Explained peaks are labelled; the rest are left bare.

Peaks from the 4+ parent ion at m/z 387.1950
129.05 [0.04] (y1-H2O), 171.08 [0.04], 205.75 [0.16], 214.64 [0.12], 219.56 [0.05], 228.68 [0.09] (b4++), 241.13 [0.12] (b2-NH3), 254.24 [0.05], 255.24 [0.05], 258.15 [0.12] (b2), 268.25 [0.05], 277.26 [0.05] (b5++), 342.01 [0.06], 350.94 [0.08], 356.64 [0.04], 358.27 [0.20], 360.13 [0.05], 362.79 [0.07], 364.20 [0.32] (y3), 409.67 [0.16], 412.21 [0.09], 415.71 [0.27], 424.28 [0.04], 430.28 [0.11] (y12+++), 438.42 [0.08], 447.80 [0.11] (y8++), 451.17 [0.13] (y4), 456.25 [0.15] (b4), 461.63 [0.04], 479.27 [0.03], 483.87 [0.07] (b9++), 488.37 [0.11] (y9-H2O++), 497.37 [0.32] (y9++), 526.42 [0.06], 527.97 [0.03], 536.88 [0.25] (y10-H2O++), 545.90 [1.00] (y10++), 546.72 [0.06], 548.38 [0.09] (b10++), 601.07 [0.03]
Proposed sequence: TRPTPVKGEESC(+57.02)GK (99%)
Chemical formula: C63H108N20O23S | Matched intensity: 62% | Cleavages seen: 7 of 13 | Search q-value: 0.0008 | Precursor neutral mass: 1544.751 Da

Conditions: Species in the dataset: Mus musculus and Rattus norvegicus. Recorded for this sample: method: Orbitrap Elite, nanoLC-MS/MS, CID top-10, positive; genotype: wild type; treatment: affinity purification with anti-His-tag antibody. Protein digestion was performed with trypsin. Fragmentation was carried out by CID. Fragment m/z values are accurate only to about 0.5.